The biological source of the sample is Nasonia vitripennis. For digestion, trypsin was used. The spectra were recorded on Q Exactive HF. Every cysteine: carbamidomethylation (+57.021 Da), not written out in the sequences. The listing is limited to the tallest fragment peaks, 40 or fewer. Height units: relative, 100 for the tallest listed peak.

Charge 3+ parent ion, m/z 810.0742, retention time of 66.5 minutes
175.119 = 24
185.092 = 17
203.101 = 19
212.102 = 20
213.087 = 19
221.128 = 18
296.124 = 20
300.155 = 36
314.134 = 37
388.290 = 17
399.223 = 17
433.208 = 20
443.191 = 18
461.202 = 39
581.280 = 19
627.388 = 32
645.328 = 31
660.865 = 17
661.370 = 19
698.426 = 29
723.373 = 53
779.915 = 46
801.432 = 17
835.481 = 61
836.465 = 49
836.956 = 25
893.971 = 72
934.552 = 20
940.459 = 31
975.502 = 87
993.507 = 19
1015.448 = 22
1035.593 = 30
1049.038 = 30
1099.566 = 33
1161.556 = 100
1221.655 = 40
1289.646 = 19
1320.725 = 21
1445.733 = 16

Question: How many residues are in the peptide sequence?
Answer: The peptide is 21 residues long.

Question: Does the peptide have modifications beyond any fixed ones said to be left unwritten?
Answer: No.

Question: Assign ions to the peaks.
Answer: y_3 +LKK = 388.290, y_10 = 1161.556, y_10^2 = 581.280, y_11 +K = 1289.646, y_11^2 = 645.328, y_13 +GV = 1445.733, y_13^2 = 723.373, y_14^2 +L = 779.915, y_16^2 +DL = 893.971, y_17^2 +Y = 975.502, y_18^2 +F = 1049.038, y_19^2 +T = 1099.566, b_2-H2O = 213.087, b_3-H2O = 314.134, b_4-H2O = 461.202, a_2 = 203.101, internal DLLG = 399.223

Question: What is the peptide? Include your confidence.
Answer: ETTFYDLLGVKPGCSQEDLKK
Est. probability: 0.99